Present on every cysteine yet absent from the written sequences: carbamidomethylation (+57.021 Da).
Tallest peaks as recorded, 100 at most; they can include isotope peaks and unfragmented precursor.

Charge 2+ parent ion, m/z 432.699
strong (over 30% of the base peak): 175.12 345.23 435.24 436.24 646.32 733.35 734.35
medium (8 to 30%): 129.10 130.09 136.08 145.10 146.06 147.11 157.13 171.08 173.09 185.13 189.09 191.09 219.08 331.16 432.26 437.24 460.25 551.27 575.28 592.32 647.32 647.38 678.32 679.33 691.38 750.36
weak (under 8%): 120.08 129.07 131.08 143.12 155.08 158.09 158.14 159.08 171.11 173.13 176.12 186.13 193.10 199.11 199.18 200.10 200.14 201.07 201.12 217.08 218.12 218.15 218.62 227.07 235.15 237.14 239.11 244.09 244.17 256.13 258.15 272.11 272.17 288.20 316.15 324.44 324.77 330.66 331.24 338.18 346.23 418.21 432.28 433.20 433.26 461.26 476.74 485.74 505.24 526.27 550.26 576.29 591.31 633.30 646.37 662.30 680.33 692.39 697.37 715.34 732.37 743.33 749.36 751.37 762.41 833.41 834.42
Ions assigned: 175.12 y1 +R, 288.20 y2 +I, 345.23 y3 +G, 460.25 y4 +D, 575.28 y5 +D, 646.32 y6 +A, 733.35 y7 +S, 219.08 b2 +MS, 158.09 y1-NH3, 715.34 y7-H2O, 201.07 b2-H2O, 272.11 b3-H2O, 191.09 a2, 176.12 y1 M+1, 346.23 y3 M+1, 461.26 y4 M+1, 576.29 y5 M+1, 647.32 y6 M+1, 734.35 y7 M+1
Putative IDs:
#1 MSADDGIR [99%]
Modifications: none
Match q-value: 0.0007
Source protein: Beta-2-syntrophin (SNTB2, Q13425)
Residues: 490-497
Protein's organism: Homo sapiens

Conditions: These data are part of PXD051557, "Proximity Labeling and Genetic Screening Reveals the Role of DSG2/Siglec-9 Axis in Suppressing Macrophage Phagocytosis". The sample material stems from Homo sapiens. Digestion: trypsin. Instrument and fragmentation method: Q Exactive, HCD.